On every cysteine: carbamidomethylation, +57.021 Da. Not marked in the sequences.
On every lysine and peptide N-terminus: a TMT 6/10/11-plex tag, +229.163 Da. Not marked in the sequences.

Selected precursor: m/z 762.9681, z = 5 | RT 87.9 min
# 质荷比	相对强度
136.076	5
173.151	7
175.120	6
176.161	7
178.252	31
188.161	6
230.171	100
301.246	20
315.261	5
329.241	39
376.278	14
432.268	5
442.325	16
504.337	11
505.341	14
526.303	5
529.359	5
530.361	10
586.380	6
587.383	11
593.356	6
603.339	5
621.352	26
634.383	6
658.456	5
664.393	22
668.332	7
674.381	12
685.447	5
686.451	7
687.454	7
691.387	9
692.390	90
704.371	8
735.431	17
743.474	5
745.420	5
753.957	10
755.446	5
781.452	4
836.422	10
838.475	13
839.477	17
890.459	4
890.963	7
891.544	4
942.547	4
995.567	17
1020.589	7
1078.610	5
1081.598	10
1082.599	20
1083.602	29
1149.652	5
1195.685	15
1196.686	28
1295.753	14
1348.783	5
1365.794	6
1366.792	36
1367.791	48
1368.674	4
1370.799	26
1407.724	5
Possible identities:
1) QM[+15.9949]YPAVCASCGVDTM[+15.9949]VPFQPSGDKPVYCR | low
Peak assignments: Y immonium (136.076), y1 (175.120), whole tag (230.171), y6++ (526.303), b3 (668.332), y10++ (704.371), b5 (836.422), y13++ (890.459), y13++ M+1 (890.963), y10 (1407.724)
Likely co-fragmented peptide: VISGVGFEGAK [z=2] - y1 (376.278), b2 (442.325), y3 (504.337), b3 (529.359), b4 (586.380), b5 (685.447)

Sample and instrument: In terms of species, the sample is from Desulfitobacterium hafniense DCB-2. Conditions of this sample: strain: DCB-2; material: cells; extract: OFF-Gel peptide fraction; fraction: 07. enzyme=trypsin. The instrument in this experiment was Orbitrap Fusion Lumos; ions were fragmented by HCD.